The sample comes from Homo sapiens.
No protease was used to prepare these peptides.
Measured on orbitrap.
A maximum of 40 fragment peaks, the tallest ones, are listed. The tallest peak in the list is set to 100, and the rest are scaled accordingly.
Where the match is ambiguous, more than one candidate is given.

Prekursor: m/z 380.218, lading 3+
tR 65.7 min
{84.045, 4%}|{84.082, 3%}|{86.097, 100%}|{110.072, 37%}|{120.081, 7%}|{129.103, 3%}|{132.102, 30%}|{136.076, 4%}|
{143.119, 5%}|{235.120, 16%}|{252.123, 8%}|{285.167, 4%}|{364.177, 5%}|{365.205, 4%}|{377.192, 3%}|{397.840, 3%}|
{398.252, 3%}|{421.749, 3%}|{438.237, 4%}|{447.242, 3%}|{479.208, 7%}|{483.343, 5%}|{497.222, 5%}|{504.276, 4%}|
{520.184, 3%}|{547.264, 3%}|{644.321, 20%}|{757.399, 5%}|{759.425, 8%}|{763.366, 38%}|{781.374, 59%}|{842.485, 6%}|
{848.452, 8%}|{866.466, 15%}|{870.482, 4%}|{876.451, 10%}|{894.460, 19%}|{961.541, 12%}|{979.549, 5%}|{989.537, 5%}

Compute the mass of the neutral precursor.
From (m/z − 1.00728) × 3 we get 1137.632 Da.

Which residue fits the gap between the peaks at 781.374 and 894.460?
A residue mass of 113.084, that of leucine or isoleucine (L/I), matches the observed gap of 113.086.

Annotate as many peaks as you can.
132.102 → y(1) +L
235.120 → b(2) +HP
781.374 → b(6)
894.460 → b(7) +I
504.276 → b(8) 2+ +I
364.177 → b(3)-H2O
479.208 → b(4)-H2O
763.366 → b(6)-H2O
876.451 → b(7)-H2O
989.537 → b(8)-H2O
866.466 → a(7)
285.167 → int. QR
398.252 → int. QRI
547.264 → int. FDQR
644.321 → int. PFDQR
757.399 → int. PFDQRI
84.045 → immonium Q-NH3
86.097 → immonium L/I
110.072 → immonium H
120.081 → immonium F

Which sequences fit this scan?
HPFDQRIIL - 0.98

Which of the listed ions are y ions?
y1.